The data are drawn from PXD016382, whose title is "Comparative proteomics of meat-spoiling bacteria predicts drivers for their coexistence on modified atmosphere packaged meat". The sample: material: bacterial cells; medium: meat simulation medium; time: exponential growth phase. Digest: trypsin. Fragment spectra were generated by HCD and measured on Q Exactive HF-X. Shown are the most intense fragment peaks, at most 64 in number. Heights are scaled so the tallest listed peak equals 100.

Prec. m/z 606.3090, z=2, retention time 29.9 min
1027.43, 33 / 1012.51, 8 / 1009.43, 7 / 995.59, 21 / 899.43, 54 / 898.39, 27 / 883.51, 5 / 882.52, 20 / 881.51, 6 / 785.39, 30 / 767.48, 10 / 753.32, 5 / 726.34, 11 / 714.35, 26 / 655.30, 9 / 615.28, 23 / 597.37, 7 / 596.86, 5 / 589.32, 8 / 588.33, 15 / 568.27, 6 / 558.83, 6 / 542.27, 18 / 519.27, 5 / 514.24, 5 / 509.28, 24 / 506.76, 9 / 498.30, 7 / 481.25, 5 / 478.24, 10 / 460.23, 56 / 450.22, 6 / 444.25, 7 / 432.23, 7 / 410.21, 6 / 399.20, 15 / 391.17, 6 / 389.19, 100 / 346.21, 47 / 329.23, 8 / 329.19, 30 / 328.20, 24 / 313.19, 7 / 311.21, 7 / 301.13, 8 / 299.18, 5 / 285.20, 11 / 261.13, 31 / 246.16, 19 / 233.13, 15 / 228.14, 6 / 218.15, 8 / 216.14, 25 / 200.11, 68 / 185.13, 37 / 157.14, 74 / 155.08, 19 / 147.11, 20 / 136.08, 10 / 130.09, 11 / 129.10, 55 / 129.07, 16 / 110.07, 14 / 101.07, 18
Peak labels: {"147.11": "y1 +K", "399.20": "y3 +HD", "514.24": "y4 +D", "615.28": "y5 +T", "714.35": "y6 +V", "785.39": "y7 +A", "899.43": "y8 +N", "450.22": "y8++", "1012.51": "y9 +L", "506.76": "y9++", "129.07": "b2 +GA", "200.11": "b3 +A", "313.19": "b4 +L", "129.10": "y1-H2O", "130.09": "y1-NH3", "410.21": "b5-NH3", "481.25": "b6-NH3", "101.07": "a2", "285.20": "a4", "299.18": "int ALN", "110.07": "imm(H)"}
First choice: GAALNAVTDHDK - fairly high, 90%
Chemical formula: C50H82N16O19; Calculated monoisotopic mass: 1210.5942 Da; Backbone bonds with an ion: 9 of 11; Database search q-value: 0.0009; Protein's organism: Brochothrix thermosphacta
Further peaks fit a co-eluting peptide: ALEGDASYEEK (2+, m/z 606.29): b2 185.13, y4 568.27, y5 655.30, y6 726.34, y8 898.39, y9 1027.43